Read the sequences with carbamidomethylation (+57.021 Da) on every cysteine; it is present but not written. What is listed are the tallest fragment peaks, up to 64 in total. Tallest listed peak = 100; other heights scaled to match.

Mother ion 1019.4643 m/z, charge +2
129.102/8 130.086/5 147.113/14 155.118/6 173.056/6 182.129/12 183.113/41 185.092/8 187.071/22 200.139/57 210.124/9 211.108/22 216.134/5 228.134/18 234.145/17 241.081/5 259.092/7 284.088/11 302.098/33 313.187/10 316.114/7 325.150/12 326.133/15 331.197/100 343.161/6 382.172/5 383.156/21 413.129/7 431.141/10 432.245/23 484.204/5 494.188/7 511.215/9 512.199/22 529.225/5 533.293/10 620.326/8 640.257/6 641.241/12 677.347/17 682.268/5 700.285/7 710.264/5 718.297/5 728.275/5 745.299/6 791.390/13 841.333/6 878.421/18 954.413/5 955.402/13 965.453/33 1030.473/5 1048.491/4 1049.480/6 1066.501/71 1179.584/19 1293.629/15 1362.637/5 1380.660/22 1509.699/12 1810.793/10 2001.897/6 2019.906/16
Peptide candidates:
* QVDGEESNITSSNGSTTPSK (99%)
Mods: none | Monoisotopic mass: 2036.9134 Da | Mass error: +0.3 ppm | Intensity explained: 87% | Stretches of unproven order: Q1-V2, G4-E5
Peak assignments: {"y1-H2O": 129.102, "y1-NH3": 130.086, "y1": 147.113, "int(DG)": 173.056, "int(PS)": 185.092, "int(GE)": 187.071, "a2": 200.139, "b2-H2O": 210.124, "b2-NH3": 211.108, "y2-H2O": 216.134, "b2": 228.134, "y2": 234.145, "int(EE-H2O)": 241.081, "int(EE)": 259.092, "int(DGE-H2O)": 284.088, "int(DGE)": 302.098, "y3-H2O": 313.187, "int(GEE)": 316.114, "b3-H2O": 325.150, "b3-NH3": 326.133, "y3": 331.197, "b3": 343.161, "b4-H2O": 382.172, "b4-NH3": 383.156, "int(DGEE)": 431.141, "y4": 432.245, "b5-H2O": 511.215, "b5-NH3": 512.199, "b5": 529.225, "y5": 533.293, "y6": 620.326, "b6-H2O": 640.257, "b6-NH3": 641.241, "y7": 677.347, "b7-NH3": 728.275, "b7": 745.299, "y8": 791.390, "b8-H2O": 841.333, "y9": 878.421, "b9-H2O": 954.413, "b9-NH3": 955.402, "y10": 965.453, "y11-H2O": 1048.491, "y11-NH3": 1049.480, "y11": 1066.501, "y12": 1179.584, "y13": 1293.629, "y14-H2O": 1362.637, "y14": 1380.660, "y15": 1509.699, "y18": 1810.793}

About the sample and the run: The study covers Spodoptera frugiperda and Trichoplusia ni. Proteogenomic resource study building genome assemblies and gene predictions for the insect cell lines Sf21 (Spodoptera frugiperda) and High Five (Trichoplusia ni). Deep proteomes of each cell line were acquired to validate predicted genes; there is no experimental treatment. Recorded for this sample: strain: Sf21; material: cells; extract: tryptic peptides, high pH reversed-phase prefractionated; method: MaxQuant Andromeda peak list, HCD FTMS. Digested with trypsin. The software merged each recognised isotope cluster into one peak at charge 1.